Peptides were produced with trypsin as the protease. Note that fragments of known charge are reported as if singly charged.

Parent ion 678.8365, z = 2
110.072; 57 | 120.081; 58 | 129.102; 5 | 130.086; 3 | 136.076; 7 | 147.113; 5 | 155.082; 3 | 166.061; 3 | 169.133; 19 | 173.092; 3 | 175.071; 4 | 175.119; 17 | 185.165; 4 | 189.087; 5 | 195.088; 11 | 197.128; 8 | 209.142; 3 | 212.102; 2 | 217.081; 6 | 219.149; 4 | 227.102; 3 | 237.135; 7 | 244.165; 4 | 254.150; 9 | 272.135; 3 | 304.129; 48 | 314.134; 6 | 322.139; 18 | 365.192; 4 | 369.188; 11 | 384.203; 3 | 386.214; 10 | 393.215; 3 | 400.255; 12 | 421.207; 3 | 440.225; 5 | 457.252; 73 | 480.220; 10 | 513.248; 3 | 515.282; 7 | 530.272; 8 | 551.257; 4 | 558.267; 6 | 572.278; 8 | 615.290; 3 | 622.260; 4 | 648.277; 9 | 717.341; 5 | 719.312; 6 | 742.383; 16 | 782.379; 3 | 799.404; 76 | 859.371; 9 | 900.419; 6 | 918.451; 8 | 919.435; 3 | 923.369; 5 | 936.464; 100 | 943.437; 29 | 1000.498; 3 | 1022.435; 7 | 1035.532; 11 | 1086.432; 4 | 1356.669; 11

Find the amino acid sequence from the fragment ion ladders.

Neutral mass 1355.658 Da (precursor m/z 678.8365, 2+).

In the y series, reading runs from the C-terminus and begins at water plus a proton (19.018):
y1 175.119: +156.101 = R
y3 386.214: +211.095 = a mass that would fit N + P
y4 457.252: +71.038 = A
y5 572.278: +115.026 = D
y7 742.383: +170.105 = a mass that would fit A + V, or G + L/I
y8 799.404: +57.021 = G
y9 936.464: +137.060 = H
y10 1035.532: +99.068 = V
What remains between the final y ion and the whole peptide (MH+)? 321.13 = a gap that this step does not resolve

The b series goes from the N-terminus, and its starting value is a proton (1.007):
b2 175.071: +174.064 = a mass that would fit S + S
b3 322.139: +147.068 = F
b4 421.207: +99.068 = V
b5 558.267: +137.060 = H
b6 615.290: +57.023 = G
b(n) 900.419: +285.129 = a mass that would fit E + R, or V + W

These steps get as far as [gap 174.064]FVHG[gap 170.105]DA[gap 211.095]R, leaving the gaps open.

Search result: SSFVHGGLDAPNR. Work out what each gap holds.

SS accounts for the 174.064 gap (calc. 174.064).
GL accounts for the 170.105 gap (calc. 170.106).
PN accounts for the 211.095 gap (calc. 211.096).
Its calculated mass is 1355.658 Da, and the precursor gives 1355.658.

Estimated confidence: 0.99
What each peak is:
110.07,immonium H
120.08,immonium F
175.07,b_2
175.12,y_1
195.09,internal-HG
212.10,internal-PN
237.14,internal-VH
272.14,y_2-NH3
304.13,b_3-H2O
322.14,b_3
365.19,internal-HGGL
369.19,y_3-NH3
384.20,internal-FVH
386.21,y_3
393.22,a_4
421.21,b_4
440.23,y_4-NH3
457.25,y_4
530.27,a_5
558.27,b_5
572.28,y_5
615.29,b_6
742.38,y_7
782.38,y_8-NH3
799.40,y_8
900.42,b_9
918.45,y_9-H2O
919.44,y_9-NH3
936.46,y_9
1035.53,y_10
1356.67,prec